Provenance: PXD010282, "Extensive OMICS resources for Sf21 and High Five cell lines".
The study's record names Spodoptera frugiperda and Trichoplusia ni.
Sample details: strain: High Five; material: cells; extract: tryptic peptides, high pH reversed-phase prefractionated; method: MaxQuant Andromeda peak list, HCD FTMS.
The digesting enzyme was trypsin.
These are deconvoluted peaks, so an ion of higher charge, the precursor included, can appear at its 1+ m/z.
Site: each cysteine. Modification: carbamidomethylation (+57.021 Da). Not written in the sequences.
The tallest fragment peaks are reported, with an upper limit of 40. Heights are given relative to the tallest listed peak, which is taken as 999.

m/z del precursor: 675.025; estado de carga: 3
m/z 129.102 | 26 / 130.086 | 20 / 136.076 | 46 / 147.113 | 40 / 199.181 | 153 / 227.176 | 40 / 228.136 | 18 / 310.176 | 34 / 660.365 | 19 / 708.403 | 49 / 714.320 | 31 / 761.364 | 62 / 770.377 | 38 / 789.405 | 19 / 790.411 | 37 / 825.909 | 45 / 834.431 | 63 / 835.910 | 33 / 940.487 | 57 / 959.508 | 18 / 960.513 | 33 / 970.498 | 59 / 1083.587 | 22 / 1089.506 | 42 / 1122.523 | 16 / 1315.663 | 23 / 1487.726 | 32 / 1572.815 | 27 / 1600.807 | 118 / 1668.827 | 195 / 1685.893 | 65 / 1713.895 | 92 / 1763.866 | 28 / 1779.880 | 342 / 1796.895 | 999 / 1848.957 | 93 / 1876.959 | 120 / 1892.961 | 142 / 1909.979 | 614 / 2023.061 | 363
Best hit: IIEANRNEIFDREIYK
Estimated probability: 0.99
Modifications: none
Chemical formula: C90H143N25O28
Share of listed intensity explained: 86%
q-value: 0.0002
Source protein: glutaryl-CoA dehydrogenase (ETF) (LOC113498745, A0A7E5W243)
Taxon: Trichoplusia ni
Observed mass: 2022.053 Da
Order not fixed by the main ion series: A4-E8, F10-D11, R12-E13
What each peak is: 129.10 (y1-H2O) | 130.09 (y1-NH3) | 136.08 (imm. Y) | 147.11 (y1) | 199.18 (a2) | 227.18 (b2) | 310.18 (y2) | 708.40 (y5) | 825.91 (y13-NH3++) | 834.43 (y13++) | 940.49 (b8) | 970.50 (y7) | 1083.59 (y8) | 1315.66 (b11) | 1572.82 (a13) | 1600.81 (b13) | 1685.89 (a14) | 1713.90 (b14) | 1779.88 (y14-NH3) | 1796.90 (y14) | 1848.96 (a15) | 1876.96 (b15) | 1892.96 (y15-NH3) | 1909.98 (y15) | 2023.06 (precursor)